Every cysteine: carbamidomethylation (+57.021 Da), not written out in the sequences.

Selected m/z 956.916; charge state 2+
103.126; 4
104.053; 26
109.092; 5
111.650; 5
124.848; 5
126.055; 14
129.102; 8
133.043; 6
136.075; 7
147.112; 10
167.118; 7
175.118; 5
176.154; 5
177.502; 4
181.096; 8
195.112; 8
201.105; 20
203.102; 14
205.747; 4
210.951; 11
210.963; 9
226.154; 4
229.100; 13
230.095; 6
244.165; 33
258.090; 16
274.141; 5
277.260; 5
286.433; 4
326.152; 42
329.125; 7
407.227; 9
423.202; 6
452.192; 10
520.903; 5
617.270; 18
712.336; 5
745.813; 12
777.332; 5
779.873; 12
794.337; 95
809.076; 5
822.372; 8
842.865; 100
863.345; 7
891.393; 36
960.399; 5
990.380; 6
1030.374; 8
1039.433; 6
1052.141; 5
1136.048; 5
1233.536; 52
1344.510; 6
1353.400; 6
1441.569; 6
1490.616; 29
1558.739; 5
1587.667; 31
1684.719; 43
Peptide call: MPPPPCPPGCPSACYPK
Estimated confidence: almost certain, 99%
Next best: none
Modified residues: only the fixed ones
Backbone bonds with an ion: 11 of 16
Protein: Leucine-rich repeat extensin-like protein 3 (LOC116296498, A0A6P8I6N5)
Residues: 107-123
Order not fixed by the main ion series: P5-C6, G9-C10, P11-C14
Annotated peaks: 104.053 is M immonium, 129.102 is y1-H2O, 133.043 is C(cam) immonium, 136.075 is Y immonium, 147.112 is y1, 167.118 is internal PP-CO, 195.112 is internal PP, 201.105 is a2, 226.154 is y2-H2O, 229.100 is b2, 230.095 is internal PC-CO, 244.165 is y2, 258.090 is internal PC, 326.152 is b3, 407.227 is y3, 423.202 is b4, 452.192 is internal PPPC, 617.270 is y11^2, 745.813 is y13^2, 777.332 is b7, 794.337 is y14^2, 822.372 is y7, 842.865 is y15^2, 891.393 is y16^2, 1039.433 is y9, 1233.536 is y11, 1490.616 is y13, 1587.667 is y14, 1684.719 is y15

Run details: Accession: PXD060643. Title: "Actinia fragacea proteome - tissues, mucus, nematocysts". Sample: Actinia fragacea. Digested with trypsin. Measurements were performed with Q Exactive HF as the instrument.